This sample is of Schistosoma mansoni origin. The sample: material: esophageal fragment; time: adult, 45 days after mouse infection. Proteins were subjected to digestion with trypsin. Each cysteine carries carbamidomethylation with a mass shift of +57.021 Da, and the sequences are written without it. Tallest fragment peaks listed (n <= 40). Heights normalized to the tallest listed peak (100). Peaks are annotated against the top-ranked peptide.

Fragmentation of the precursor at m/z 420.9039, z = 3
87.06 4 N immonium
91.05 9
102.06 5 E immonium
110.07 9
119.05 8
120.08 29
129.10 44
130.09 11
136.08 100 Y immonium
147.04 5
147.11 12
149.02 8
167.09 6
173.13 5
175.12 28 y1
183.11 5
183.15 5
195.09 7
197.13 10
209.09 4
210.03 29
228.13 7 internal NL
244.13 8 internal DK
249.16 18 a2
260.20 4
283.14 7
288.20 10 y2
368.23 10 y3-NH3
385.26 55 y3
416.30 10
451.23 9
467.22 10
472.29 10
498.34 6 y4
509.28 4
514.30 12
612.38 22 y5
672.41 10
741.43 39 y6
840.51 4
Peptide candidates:
#1 YLDKENLPIR, secure
Formula: C57H93N15O17 | Mass error: +2.0 ppm | Intensity explained: 52% | Bond coverage: 6 of 9 | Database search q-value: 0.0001